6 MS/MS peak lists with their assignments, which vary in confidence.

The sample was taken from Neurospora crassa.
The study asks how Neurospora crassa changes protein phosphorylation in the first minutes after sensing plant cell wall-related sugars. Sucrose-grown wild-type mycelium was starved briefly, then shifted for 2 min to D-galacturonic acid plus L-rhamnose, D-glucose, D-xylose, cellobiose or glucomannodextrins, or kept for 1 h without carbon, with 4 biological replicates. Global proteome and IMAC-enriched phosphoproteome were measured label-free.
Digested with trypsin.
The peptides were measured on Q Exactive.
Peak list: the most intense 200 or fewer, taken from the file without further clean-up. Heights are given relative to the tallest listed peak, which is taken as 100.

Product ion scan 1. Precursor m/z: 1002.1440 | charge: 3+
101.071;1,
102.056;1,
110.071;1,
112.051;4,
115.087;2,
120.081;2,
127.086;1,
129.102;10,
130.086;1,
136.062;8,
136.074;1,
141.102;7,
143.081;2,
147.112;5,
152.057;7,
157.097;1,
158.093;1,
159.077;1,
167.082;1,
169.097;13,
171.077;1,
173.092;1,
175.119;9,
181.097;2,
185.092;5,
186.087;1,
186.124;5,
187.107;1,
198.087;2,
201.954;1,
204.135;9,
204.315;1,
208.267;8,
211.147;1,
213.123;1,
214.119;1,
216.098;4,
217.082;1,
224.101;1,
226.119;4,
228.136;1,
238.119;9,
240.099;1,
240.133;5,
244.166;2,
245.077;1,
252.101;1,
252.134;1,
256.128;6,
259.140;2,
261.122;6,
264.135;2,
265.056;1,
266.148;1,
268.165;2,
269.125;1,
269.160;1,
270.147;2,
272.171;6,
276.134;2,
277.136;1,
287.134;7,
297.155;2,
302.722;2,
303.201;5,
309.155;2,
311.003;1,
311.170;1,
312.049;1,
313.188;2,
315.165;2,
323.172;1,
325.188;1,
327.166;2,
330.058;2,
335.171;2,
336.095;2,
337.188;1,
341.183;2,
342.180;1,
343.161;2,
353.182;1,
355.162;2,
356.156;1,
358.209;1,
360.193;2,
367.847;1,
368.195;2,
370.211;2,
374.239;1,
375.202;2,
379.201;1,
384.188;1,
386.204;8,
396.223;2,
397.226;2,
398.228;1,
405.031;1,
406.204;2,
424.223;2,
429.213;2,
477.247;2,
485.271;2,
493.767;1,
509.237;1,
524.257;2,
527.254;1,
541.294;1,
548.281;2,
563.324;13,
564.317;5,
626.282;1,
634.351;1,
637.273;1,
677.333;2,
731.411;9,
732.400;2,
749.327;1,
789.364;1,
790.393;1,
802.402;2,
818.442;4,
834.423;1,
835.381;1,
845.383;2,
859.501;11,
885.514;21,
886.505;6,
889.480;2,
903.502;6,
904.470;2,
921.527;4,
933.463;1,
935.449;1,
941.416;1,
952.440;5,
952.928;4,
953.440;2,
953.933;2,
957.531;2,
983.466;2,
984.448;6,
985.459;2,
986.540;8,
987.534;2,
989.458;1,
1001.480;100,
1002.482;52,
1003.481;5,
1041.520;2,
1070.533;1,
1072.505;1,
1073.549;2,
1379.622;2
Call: ASGAVVGSGTNS[Phospho]PAPASPAAAESPASPAPYVGK isolated at M+1 (40%) or ASGAVVGSGTNSPAPASPAAAES[Phospho]PASPAPYVGK isolated at M+1 (25%) or ASGAVVGSGTNSPAPAS[Phospho]PAAAESPASPAPYVGK isolated at M+1 (10%) or ASGAVVGS[Phospho]GTNSPAPASPAAAESPASPAPYVGK isolated at M+1 (5%) or another sequence or form (20%)
From protein: Pre-mRNA-processing ATP-dependent RNA helicase prp-5 (prp-5, Q7SH33)
Fragment annotation (best match): [(147.112, "y1 +K"), (204.135, "y2 +G"), (303.201, "y3 +V"), (563.324, "y5 +PY"), (634.351, "y6 +A"), (731.411, "y7 +P"), (818.442, "y8 +S"), (889.480, "y9 +A"), (986.540, "y10 +P"), (493.767, "y10++"), (1073.549, "y11 +S"), (159.077, "b2 +AS"), (216.098, "b3 +G"), (287.134, "b4 +A"), (386.204, "b5 +V"), (485.271, "b6 +V"), (129.102, "y1-H2O"), (130.086, "y1-NH3"), (186.124, "y2-H2O"), (187.107, "y2-NH3"), (198.087, "b3-H2O"), (269.125, "b4-H2O"), (368.195, "b5-H2O"), (259.140, "a4"), (358.209, "a5"), (214.119, "internal AAA"), (228.136, "internal GAV"), (238.119, "internal PAS-H2O"), (240.133, "internal APA"), (256.128, "internal PAS"), (266.148, "internal PAP"), (311.170, "internal PAAA"), (315.165, "internal SGAV"), (327.166, "internal APAS"), (336.095, "internal S[Phospho]PA"), (337.188, "internal PAPA"), (343.161, "internal AAAE"), (353.182, "internal PASP"), (360.193, "internal PYV"), (424.223, "internal PAPAS"), (429.213, "internal PAPY"), (102.056, "immonium E"), (136.074, "immonium Y")]

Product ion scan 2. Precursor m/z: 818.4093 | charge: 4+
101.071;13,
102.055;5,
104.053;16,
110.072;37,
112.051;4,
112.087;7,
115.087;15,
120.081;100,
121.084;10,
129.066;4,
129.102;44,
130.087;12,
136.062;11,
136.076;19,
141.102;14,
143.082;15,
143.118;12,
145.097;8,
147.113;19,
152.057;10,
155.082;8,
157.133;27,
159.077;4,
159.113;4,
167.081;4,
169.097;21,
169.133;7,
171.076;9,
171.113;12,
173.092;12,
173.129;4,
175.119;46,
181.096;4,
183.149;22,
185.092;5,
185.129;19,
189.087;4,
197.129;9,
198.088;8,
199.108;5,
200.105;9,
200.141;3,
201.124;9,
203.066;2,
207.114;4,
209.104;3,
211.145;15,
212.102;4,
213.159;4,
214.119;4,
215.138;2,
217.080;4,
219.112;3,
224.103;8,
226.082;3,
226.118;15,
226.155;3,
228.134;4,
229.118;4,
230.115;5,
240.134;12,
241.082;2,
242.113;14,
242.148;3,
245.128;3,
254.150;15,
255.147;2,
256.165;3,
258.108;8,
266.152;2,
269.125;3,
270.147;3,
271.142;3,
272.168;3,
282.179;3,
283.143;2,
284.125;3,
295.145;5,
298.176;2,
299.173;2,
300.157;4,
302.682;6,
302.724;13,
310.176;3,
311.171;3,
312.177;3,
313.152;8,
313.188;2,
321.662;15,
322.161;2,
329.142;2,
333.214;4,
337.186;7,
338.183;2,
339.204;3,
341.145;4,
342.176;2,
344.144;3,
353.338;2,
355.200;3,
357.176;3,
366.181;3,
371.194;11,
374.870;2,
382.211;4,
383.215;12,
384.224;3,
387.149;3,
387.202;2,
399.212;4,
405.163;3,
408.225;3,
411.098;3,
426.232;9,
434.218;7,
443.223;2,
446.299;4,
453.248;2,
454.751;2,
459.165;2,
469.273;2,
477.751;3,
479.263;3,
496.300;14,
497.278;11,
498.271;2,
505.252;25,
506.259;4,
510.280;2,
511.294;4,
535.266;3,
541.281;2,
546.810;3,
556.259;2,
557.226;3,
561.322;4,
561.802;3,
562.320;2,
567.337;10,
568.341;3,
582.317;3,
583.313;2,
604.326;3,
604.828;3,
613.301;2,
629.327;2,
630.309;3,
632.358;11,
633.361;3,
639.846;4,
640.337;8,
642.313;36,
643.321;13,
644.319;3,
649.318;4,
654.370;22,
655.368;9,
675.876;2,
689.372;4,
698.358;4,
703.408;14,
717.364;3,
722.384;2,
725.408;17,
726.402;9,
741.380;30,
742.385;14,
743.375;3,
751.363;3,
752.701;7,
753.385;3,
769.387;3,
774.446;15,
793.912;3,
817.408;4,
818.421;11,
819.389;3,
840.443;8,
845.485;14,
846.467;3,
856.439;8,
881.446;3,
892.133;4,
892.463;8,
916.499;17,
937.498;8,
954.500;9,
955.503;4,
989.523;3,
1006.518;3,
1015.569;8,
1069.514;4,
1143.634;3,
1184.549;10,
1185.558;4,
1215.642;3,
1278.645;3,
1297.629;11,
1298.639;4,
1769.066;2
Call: ALS[Phospho]TAAPSNKRDPLIADAVLDDNVVHAMQR isolated at M+2 (55%) or ALST[Phospho]AAPSNKRDPLIADAVLDDNVVHAMQR isolated at M+2 (20%) or ALSTAAPS[Phospho]NKRDPLIADAVLDDNVVHAMQR isolated at M+2 (15%)
From protein: Trafficking protein particle complex II-specific subunit 65 IgD3 domain-containing protein (NCU03063, V5IPE6)
Fragment annotation (best match): [(175.119, "y1 +R"), (434.218, "y3 +MQ"), (505.252, "y4 +A"), (642.313, "y5 +H"), (321.662, "y5++"), (741.380, "y6 +V"), (371.194, "y6++"), (840.443, "y7 +V"), (954.500, "y8 +N"), (477.751, "y8++"), (1069.514, "y9 +D"), (535.266, "y9++"), (357.176, "y9+++"), (1184.549, "y10 +D"), (1297.629, "y11 +L"), (649.318, "y11++"), (892.133, "y24+++"), (185.129, "b2 +AL"), (313.152, "y5-NH3++"), (254.150, "b3-H3PO4"), (355.200, "b4-H3PO4"), (426.232, "b5-H3PO4"), (497.278, "b6-H3PO4"), (937.498, "b19-H3PO4++"), (1215.642, "b24-H3PO4++"), (157.133, "a2"), (240.134, "internal AAP"), (258.108, "internal ADA"), (300.157, "internal IAD"), (313.188, "internal NVV"), (329.142, "internal DNV"), (344.144, "internal LDD"), (698.358, "internal PSNKRD"), (101.071, "immonium Q"), (104.053, "immonium M"), (110.072, "immonium H"), (112.087, "immonium R-NH3"), (322.161, "y5++ isotope"), (506.259, "y4 isotope"), (643.321, "y5 isotope"), (644.319, "y5 2nd isotope"), (742.385, "y6 isotope"), (892.463, "y24+++ isotope"), (955.503, "y8 isotope"), (1185.558, "y10 isotope"), (1298.639, "y11 isotope")]

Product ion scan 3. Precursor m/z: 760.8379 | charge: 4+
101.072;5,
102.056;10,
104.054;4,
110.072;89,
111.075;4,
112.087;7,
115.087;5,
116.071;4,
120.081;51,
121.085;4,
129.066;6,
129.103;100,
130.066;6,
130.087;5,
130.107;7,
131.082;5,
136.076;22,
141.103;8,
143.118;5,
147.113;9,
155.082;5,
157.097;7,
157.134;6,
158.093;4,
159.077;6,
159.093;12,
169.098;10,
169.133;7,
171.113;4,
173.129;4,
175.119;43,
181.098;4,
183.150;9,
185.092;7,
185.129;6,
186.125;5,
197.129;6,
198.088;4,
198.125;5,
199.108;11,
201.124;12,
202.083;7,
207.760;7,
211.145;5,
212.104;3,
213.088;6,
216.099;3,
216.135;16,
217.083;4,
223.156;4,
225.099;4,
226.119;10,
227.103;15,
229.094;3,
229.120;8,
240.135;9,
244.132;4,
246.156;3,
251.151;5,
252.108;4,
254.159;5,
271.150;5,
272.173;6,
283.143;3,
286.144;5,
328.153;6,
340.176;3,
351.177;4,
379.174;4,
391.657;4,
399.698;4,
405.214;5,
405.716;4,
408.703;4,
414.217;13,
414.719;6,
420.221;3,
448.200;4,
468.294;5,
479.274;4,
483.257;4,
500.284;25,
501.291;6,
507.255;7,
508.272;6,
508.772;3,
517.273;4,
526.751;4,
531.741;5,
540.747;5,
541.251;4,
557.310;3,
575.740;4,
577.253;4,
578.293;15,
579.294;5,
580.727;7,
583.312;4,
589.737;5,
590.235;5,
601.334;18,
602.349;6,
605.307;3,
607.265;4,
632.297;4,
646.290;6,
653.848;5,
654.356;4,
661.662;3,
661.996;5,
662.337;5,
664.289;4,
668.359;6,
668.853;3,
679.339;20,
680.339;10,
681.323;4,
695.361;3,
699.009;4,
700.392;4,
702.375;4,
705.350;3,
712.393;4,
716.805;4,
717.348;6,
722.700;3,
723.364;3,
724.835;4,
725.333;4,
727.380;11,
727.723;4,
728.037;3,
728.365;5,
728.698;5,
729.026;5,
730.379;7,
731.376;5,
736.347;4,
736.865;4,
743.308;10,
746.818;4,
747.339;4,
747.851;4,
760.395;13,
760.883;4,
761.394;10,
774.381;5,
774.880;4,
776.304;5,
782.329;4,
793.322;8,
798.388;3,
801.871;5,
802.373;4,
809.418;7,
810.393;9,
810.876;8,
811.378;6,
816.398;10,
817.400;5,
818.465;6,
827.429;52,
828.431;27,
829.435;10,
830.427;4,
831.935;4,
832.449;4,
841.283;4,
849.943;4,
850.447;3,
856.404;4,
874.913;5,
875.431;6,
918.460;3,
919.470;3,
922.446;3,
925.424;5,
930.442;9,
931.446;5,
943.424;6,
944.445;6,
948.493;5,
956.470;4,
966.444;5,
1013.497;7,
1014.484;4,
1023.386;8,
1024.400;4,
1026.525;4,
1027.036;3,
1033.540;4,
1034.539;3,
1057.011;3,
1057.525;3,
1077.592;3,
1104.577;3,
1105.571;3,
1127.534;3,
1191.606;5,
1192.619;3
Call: RNS[Phospho]NSSDISHLSNVSASSWNHTASSSAR isolated at M+1 (40%) or RNSNS[Phospho]SDISHLSNVSASSWNHTASSSAR isolated at M+1 (30%) or RNSNSS[Phospho]DISHLSNVSASSWNHTASSSAR isolated at M+1 (15%) or another sequence or form (15%)
From protein: Transglutaminase-like domain-containing protein (NCU04382, Q7RZ90)
Fragment annotation (best match): [(175.119, "y1 +R"), (246.156, "y2 +A"), (420.221, "y4 +SS"), (507.255, "y5 +S"), (578.293, "y6 +A"), (679.339, "y7 +T"), (340.176, "y7++"), (816.398, "y8 +H"), (408.703, "y8++"), (930.442, "y9 +N"), (681.323, "y13++"), (724.835, "y14++ +S"), (774.381, "y15++ +V"), (874.913, "y17++ +SN"), (271.150, "b2 +RN"), (841.283, "b7"), (589.737, "b10++ +ISH"), (646.290, "b11++ +L"), (746.818, "b13++ +SN"), (158.093, "y1-NH3"), (798.388, "y8-H2O"), (399.698, "y8-H2O++"), (922.446, "y18-H2O++"), (743.308, "b7-H3PO4"), (856.404, "b8-H3PO4"), (943.424, "b9-H3PO4"), (1023.386, "b9-H2O"), (540.747, "b10-H3PO4++"), (580.727, "b10-H2O++"), (110.072, "immonium H"), (112.087, "immonium R-NH3"), (159.093, "immonium W"), (111.075, "immonium H isotope"), (541.251, "b10-H3PO4++ isotope"), (579.294, "y6 isotope"), (590.235, "b10++ isotope"), (680.339, "y7 isotope"), (725.333, "y14++ isotope"), (774.880, "y15++ isotope"), (817.400, "y8 isotope"), (931.446, "y9 isotope")]

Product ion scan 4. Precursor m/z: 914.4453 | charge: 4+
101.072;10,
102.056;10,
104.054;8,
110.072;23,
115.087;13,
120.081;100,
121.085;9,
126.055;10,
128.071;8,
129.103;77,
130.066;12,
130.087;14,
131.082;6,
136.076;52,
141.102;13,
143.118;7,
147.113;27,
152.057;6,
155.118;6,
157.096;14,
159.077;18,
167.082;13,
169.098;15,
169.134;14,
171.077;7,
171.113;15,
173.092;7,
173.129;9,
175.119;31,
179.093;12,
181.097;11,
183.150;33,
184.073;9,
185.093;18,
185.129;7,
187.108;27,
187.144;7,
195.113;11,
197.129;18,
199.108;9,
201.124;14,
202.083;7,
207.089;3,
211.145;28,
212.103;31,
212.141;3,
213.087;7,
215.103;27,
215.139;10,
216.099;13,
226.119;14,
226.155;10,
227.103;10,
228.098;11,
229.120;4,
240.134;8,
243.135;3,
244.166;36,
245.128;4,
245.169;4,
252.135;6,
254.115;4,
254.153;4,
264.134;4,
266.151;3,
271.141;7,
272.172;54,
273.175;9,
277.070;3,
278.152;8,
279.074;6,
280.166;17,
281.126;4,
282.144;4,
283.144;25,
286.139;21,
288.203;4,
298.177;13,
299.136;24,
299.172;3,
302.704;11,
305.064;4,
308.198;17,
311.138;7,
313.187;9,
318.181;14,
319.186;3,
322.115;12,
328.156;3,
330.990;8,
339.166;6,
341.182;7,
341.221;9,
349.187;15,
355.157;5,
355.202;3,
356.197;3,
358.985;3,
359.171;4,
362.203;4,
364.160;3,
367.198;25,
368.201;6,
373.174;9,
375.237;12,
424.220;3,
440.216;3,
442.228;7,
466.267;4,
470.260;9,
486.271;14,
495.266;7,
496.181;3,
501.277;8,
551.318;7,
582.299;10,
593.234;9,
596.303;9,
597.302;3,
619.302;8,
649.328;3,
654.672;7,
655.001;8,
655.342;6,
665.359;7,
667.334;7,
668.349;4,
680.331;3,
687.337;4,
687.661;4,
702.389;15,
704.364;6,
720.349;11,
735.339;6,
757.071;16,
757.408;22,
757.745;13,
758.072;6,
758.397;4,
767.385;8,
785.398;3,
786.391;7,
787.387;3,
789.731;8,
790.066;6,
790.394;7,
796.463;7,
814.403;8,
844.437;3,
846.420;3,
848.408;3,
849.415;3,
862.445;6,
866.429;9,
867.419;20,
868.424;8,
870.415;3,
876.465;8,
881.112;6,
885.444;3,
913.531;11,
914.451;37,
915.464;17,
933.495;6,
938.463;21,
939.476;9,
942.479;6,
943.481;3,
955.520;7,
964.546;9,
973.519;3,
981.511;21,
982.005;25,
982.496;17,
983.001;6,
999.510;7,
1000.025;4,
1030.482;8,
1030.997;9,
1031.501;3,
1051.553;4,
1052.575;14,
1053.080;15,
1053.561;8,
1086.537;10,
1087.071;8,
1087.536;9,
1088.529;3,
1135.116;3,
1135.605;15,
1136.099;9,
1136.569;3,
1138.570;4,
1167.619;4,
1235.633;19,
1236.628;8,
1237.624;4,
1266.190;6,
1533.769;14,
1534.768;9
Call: SAS[Phospho]LTTMLDVHSNSIPLSSVPNSPSIAFTEDLSR isolated at M+1 (25%) or SASLTT[Phospho]MLDVHSNSIPLSSVPNSPSIAFTEDLSR isolated at M+1 (15%) or SASLT[Phospho]TMLDVHSNSIPLSSVPNSPSIAFTEDLSR isolated at M+1 (10%) or SASLTTMLDVHSNS[Phospho]IPLSSVPNSPSIAFTEDLSR isolated at M+1 (10%) or another sequence or form (40%)
Fragment annotation (best match): [(175.119, "y1 +R"), (375.237, "y3 +LS"), (619.302, "y5 +ED"), (720.349, "y6 +T"), (867.419, "y7 +F"), (938.463, "y8 +A"), (1051.553, "y9 +I"), (1138.570, "y10 +S"), (1235.633, "y11 +P"), (1533.769, "y14 +PNS"), (767.385, "y14++"), (885.444, "y25+++"), (159.077, "b2 +SA"), (245.128, "y2-NH3"), (849.415, "y7-H2O"), (1000.025, "y19-H2O++"), (228.098, "b3-H3PO4"), (341.182, "b4-H3PO4"), (442.228, "b5-H3PO4"), (131.082, "a2"), (102.056, "immonium E"), (104.054, "immonium M"), (110.072, "immonium H"), (120.081, "immonium F"), (121.085, "immonium F isotope"), (868.424, "y7 isotope"), (1236.628, "y11 isotope"), (1237.624, "y11 2nd isotope"), (1534.768, "y14 isotope")]

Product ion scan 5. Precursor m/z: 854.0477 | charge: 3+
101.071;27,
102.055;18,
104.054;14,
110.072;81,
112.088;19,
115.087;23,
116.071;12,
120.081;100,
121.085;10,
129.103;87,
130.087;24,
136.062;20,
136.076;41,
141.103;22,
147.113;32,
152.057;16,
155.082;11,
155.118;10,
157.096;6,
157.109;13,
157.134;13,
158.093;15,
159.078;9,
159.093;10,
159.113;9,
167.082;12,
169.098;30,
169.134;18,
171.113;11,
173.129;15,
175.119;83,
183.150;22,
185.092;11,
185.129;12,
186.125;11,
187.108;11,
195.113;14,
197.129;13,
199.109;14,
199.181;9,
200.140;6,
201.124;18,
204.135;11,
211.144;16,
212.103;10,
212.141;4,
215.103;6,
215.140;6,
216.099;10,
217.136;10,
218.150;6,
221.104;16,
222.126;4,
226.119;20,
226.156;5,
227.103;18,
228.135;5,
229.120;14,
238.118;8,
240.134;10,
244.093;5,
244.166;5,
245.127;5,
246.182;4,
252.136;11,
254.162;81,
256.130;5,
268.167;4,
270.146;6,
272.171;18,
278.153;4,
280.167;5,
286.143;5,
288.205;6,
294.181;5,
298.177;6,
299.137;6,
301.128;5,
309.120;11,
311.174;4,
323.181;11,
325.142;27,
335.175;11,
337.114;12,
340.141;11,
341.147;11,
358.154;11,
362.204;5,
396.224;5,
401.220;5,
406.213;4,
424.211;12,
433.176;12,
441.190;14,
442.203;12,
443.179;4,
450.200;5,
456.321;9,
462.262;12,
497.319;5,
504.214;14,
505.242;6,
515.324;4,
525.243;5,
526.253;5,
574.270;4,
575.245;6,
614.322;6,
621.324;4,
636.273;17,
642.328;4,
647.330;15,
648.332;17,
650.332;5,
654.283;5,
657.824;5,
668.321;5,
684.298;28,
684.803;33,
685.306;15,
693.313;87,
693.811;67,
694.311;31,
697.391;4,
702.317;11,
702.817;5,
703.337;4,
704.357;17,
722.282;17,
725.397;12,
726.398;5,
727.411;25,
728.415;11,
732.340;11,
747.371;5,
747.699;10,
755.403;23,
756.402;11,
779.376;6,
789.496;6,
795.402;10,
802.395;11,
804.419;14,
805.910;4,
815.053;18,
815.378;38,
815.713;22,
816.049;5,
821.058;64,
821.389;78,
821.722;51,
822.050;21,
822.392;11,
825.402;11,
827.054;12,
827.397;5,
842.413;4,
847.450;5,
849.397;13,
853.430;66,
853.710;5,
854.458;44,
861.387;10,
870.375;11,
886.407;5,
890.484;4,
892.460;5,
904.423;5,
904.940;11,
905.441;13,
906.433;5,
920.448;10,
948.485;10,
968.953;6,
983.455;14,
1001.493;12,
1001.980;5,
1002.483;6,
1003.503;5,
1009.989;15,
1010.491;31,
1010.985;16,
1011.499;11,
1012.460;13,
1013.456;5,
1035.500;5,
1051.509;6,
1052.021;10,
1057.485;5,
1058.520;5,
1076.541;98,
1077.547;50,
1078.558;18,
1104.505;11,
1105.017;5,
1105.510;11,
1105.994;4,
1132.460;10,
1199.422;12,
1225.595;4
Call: RPS[Phospho]SDEIRESMDPSIMGESLSR isolated at M+1 (40%) or RPSS[Phospho]DEIRESMDPSIMGESLSR isolated at M+1 (30%) or RPSSDEIRES[Phospho]MDPSIMGESLSR isolated at M+1 (10%) or another sequence or form (20%)
From protein: Protein transporter sec72 (NCU07658, Q7SAX4)
Fragment annotation (best match): [(175.119, "y1 +R"), (648.332, "y6"), (779.376, "y7 +M"), (892.460, "y8 +I"), (1076.541, "y10 +PS"), (968.953, "y17++"), (254.162, "b2 +RP"), (433.176, "b7++"), (157.109, "y1-H2O"), (158.093, "y1-NH3"), (245.127, "y2-NH3"), (1104.505, "y20-H3PO4++"), (323.181, "b3-H3PO4"), (525.243, "b5-H3PO4"), (654.283, "b6-H3PO4"), (693.313, "b12-H3PO4++"), (821.058, "precursor-H3PO4+++"), (853.710, "precursor+++"), (280.167, "internal PSI-H2O"), (298.177, "internal PSI"), (102.055, "immonium E"), (104.054, "immonium M"), (112.088, "immonium R-NH3"), (693.811, "b12-H3PO4++ isotope"), (694.311, "b12-H3PO4++ 2nd isotope"), (821.389, "precursor-H3PO4+++ isotope"), (821.722, "precursor-H3PO4+++ 2nd isotope"), (822.050, "precursor-H3PO4+++ 3rd isotope"), (1077.547, "y10 isotope"), (1078.558, "y10 2nd isotope")]

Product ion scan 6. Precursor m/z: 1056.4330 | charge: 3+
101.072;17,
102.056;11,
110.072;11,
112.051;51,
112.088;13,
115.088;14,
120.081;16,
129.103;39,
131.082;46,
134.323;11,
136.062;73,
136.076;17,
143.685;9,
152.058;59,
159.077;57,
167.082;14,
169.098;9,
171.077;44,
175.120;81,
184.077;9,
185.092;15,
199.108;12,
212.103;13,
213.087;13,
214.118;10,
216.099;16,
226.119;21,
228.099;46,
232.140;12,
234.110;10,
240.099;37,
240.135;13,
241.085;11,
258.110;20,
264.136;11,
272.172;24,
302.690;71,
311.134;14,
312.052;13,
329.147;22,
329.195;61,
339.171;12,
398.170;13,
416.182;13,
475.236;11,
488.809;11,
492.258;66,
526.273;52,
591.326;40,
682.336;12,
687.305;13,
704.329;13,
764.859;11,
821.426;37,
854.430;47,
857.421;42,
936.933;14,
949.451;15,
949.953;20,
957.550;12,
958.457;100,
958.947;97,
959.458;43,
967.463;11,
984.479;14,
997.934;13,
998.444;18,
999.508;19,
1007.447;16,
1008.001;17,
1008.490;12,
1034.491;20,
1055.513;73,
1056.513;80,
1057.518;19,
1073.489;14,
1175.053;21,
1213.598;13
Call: SAS[Phospho]TSSTTS[Phospho]ETGSDRPMGSASTVTEVPYGR isolated at M+1 (10%) or SASTSS[Phospho]TTS[Phospho]ETGSDRPMGSASTVTEVPYGR isolated at M+1 (10%) or SASTSSTT[Phospho]S[Phospho]ETGSDRPMGSASTVTEVPYGR isolated at M+1 (5%) or SASTSST[Phospho]TS[Phospho]ETGSDRPMGSASTVTEVPYGR isolated at M+1 (5%) or another sequence or form (70%)
Fragment annotation (best match): [(175.120, "y1 +R"), (232.140, "y2 +G"), (492.258, "y4 +PY"), (591.326, "y5 +V"), (821.426, "y7 +TE"), (854.430, "y16++"), (1034.491, "y20++"), (159.077, "b2 +SA"), (475.236, "y4-NH3"), (228.099, "b3-H3PO4"), (329.147, "b4-H3PO4"), (416.182, "b5-H3PO4"), (131.082, "a2"), (216.099, "internal GSA"), (102.056, "immonium E"), (112.088, "immonium R-NH3"), (136.076, "immonium Y")]